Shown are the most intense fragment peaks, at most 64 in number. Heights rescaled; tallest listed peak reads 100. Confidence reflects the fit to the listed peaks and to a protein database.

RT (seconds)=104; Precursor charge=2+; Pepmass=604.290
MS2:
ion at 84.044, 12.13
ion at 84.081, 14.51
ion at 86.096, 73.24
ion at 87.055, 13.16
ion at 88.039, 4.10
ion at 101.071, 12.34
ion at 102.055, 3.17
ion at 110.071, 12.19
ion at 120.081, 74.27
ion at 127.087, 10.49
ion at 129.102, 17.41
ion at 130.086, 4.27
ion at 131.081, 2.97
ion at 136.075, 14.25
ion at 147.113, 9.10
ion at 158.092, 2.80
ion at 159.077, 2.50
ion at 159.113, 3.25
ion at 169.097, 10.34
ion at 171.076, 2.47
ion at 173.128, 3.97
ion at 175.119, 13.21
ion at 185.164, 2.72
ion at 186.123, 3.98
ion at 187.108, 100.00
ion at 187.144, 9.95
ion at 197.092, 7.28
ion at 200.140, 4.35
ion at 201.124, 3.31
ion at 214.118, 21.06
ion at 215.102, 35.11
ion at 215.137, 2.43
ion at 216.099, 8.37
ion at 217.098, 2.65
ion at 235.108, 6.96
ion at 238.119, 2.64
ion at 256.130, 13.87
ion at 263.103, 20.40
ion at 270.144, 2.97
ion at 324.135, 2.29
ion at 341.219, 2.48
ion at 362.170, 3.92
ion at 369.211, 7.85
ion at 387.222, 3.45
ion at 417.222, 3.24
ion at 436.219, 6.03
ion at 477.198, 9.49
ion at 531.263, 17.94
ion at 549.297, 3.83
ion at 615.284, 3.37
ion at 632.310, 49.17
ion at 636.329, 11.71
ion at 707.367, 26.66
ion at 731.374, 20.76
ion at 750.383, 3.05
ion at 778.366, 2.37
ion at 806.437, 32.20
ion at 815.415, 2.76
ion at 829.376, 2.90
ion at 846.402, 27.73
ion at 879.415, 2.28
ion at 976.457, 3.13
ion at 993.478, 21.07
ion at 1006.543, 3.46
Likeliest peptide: DVFDVTNQNR
How sure: very strong, 99%
Other contenders: none found
Modified residues: none; Cleavages seen: 7 of 9; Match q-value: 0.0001; Measured neutral mass: 1206.565 Da; Order not shown by the fragments: D1-V2, Q8-N9
Fragment assignments: 187.108 a2 | 120.081 immonium F | 632.310 y5 | 215.102 b2 | 846.402 y7 | 993.478 y8 | 731.374 y6 | 263.103 internal FD | 531.263 y4 | 175.119 y1 | 87.055 immonium N | 101.071 immonium Q | 84.044 immonium Q-NH3 | 477.198 b4 | 216.099 internal TN | 197.092 b2-H2O | 235.108 internal FD-CO | 88.039 a1 | 173.128 internal VT-CO | 362.170 b3 | 615.284 y5-NH3 | 201.124 internal VT | 417.222 y3 | 829.376 y7-NH3 | 158.092 y1-NH3

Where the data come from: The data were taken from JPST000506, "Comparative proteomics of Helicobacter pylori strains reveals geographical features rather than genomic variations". Conditions of this sample: organism: Helicobacter pylori. For digestion, trypsin was used.